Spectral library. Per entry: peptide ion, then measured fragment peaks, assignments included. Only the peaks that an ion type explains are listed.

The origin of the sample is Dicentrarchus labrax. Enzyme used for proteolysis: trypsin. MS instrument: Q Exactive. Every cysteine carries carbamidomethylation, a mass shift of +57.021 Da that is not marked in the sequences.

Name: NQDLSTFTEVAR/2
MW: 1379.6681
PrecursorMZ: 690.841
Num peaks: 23
101.072 20 imm. Q
120.081 27 imm. F
143.118 9 internal VA-CO
171.113 11 internal VA
173.129 62 internal LS-CO
175.119 30 y1
201.123 40 internal LS
226.082 50 b2-NH3
243.109 60 b2
244.093 9 internal QD
246.156 15 y2
300.155 12 internal EVA
341.109 23 b3-NH3
345.224 19 y3
358.136 59 b3
471.216 8 b4
474.268 8 y4
575.316 30 y5
722.382 33 y6
823.432 43 y7
910.462 100 y8
1023.545 43 y9
1138.572 52 y10
Assignment confidence: secure, 99%

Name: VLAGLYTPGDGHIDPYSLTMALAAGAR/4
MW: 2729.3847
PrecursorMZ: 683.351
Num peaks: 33
203.084 5 internal MA
205.100 8 internal TM-CO
213.159 43 b2
229.129 5 y2-NH3
233.095 6 internal TM
237.123 6 internal YT-CO
242.149 18 internal LAG
265.118 7 internal YT
284.196 8 b3
286.151 9 y3-NH3
303.177 32 y3
313.223 6 a4
334.175 5 internal GLY
341.218 19 b4
355.233 10 internal LAGL
357.187 8 y4-NH3
374.214 57 y4
426.306 15 a5
428.223 5 y5-NH3
445.251 100 y5
454.301 14 b5
464.188 9 internal PGDGH
558.335 75 y6
577.272 10 internal PGDGHI
617.365 8 b6
629.371 80 y7
700.401 5 b7-H2O
718.412 6 b7
760.411 44 y8
861.460 27 y9
1006.996 5 y20++
1321.692 8 y13
1409.707 5 b14
Assignment confidence: secure, 99%

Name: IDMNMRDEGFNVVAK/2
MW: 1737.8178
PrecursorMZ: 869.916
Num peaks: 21
120.081 30 imm. F
129.102 81 y1-H2O
130.086 54 y1-NH3
147.113 70 y1
186.123 18 internal NV-CO
200.139 23 y2-H2O
201.123 25 a2
214.119 17 internal NV
218.150 100 y2
229.118 23 b2
317.218 51 y3
662.276 13 b11++
711.811 22 b12++
1062.424 15 b9
1209.504 31 b10
1323.538 68 b11
1394.624 26 a12
1395.626 30 a12 isotope
1422.615 40 b12
1521.687 23 b13
1522.687 28 b13 isotope
Assignment confidence: secure, 99%

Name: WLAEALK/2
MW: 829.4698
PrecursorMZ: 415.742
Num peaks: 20
84.045 7 imm. E-H2O
84.081 23 imm. K-NH3
86.097 100 imm. L/I
129.102 34 y1-H2O
130.086 19 y1-NH3
147.113 31 y1
159.092 68 imm. W
242.186 4 y2-H2O
260.197 26 y2
272.124 23 internal AEA
272.175 33 a2
300.171 5 b2
314.171 7 internal LAE
331.233 14 y3
385.208 12 internal LAEA
407.229 11 precursor-NH3++
442.266 4 y4-H2O
460.276 6 y4
531.313 32 y5
644.397 20 y6
Assignment confidence: secure, 99%

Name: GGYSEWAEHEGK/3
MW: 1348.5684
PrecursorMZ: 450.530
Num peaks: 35
102.055 5 imm. E
110.071 6 imm. H
115.051 5 b2
129.102 6 y1-H2O
130.086 4 y1-NH3
136.076 100 imm. Y
147.113 6 y1
159.092 23 imm. W
189.087 13 internal SE-CO
193.097 10 internal GY-CO
204.134 6 y2
217.082 8 internal SE
221.092 2 internal GY
223.107 4 internal YS-CO
233.092 2 internal YS-H2O
235.621 2 y4++
249.098 2 internal EH-H2O
251.103 3 internal YS
267.109 5 internal EH
315.165 3 y3-H2O
333.177 2 y3
335.661 1 y6++
338.146 2 internal AEH
403.161 2 internal SEW
420.188 5 y7-NH3++
428.701 5 y7++
467.188 3 internal AEHE
470.236 9 y4
484.216 3 y8-H2O++
484.719 3 y8-H2O++ isotope
536.738 5 y9++
581.266 3 y5-H2O
599.279 7 y5
670.315 15 y6
856.394 11 y7
Assignment confidence: secure, 99%